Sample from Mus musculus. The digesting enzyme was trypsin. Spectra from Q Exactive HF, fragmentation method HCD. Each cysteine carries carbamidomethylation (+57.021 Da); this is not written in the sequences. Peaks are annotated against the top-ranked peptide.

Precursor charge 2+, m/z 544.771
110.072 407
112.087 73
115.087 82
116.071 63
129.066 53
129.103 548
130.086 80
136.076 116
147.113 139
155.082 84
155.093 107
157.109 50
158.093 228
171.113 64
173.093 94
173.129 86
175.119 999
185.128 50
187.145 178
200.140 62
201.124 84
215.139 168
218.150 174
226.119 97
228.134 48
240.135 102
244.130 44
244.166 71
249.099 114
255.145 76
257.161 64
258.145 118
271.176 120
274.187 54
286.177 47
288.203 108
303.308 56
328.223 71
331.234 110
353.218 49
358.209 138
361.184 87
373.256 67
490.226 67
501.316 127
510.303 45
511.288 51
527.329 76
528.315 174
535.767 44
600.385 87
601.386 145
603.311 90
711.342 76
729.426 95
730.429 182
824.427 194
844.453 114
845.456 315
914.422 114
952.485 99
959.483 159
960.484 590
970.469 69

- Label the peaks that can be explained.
  y1 at 175.12 | y3 at 361.18 | y4 at 490.23 | y5 at 603.31 | y8 at 959.48 | b8 at 914.42 | y1-H2O at 157.11 | y1-NH3 at 158.09 | a2 at 173.09 | precursor-H2O(2+) at 535.77 | R-NH3 immonium at 112.09

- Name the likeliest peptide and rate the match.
  EAERLEADR
ID confidence: almost certain
Lower-ranked matches: none found

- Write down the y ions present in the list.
  y1, y3, y4, y5 and y8.

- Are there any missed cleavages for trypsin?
  1: after R4.